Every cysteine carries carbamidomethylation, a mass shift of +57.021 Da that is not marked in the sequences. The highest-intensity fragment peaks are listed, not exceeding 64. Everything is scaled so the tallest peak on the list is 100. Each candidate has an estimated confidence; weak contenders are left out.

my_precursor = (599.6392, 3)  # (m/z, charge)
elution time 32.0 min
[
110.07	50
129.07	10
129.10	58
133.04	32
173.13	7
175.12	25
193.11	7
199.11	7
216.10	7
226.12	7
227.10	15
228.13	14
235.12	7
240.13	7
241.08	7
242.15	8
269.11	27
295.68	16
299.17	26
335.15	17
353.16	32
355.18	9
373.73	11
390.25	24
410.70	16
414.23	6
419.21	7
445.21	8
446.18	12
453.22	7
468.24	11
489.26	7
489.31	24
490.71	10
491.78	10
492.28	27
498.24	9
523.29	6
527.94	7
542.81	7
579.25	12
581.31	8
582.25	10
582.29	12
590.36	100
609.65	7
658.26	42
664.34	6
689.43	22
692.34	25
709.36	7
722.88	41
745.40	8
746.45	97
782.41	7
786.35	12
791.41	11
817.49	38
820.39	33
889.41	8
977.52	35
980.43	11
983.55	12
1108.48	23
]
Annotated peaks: 175.12 is y(1) +R | 390.25 is y(3) +SK | 489.31 is y(4) +V | 590.36 is y(5) +T | 295.68 is y(5)(2+) | 689.43 is y(6) +V | 746.45 is y(7) +G | 373.73 is y(7)(2+) | 817.49 is y(8) +A | 977.52 is y(9) +C | 489.26 is y(9)(2+) | 722.88 is y(13)(2+) | 791.41 is y(14)(2+) +H | 527.94 is y(14)(3+) | 216.10 is b(2) +SQ | 353.16 is b(3) +H | 579.25 is b(5) +PE | 692.34 is b(6) +L | 820.39 is b(7) +Q | 410.70 is b(7)(2+) | 980.43 is b(8) +C | 490.71 is b(8)(2+) | 1108.48 is b(10) +AG | 782.41 is y(14)-H2O(2+) | 335.15 is b(3)-H2O | 664.34 is a(6) | 129.07 is internal AG | 199.11 is internal PE-CO | 227.10 is internal PE | 228.13 is internal AGV | 235.12 is internal HP | 242.15 is internal LQ | 468.24 is internal PELQ | 110.07 is H immonium | 133.04 is C(cam) immonium
Possible identities:
1) SQHPELQCAGVTVSKR (prob. 99%)
PTMs: only the fixed ones | Chemical formula: C74H125N25O25S | Theoretical neutral mass: 1795.8999 Da | Error: -2.3 ppm | Intensity explained: 68% | Backbone bonds with an ion: 12 of 15 | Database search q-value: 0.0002 | Measured neutral mass: 1795.896 Da | Specificity: one end was not made by the enzyme

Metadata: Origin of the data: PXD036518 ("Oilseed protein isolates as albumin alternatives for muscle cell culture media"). The sample: organism: Glycine max; material: soybean protein isolate; extract: alkaline extraction, acid precipitation, soluble at pH 7.2, ultrafiltration 3 kDa. Proteolytic enzyme: trypsin. The instrument was Orbitrap Exploris 480, and the fragmentation method was HCD.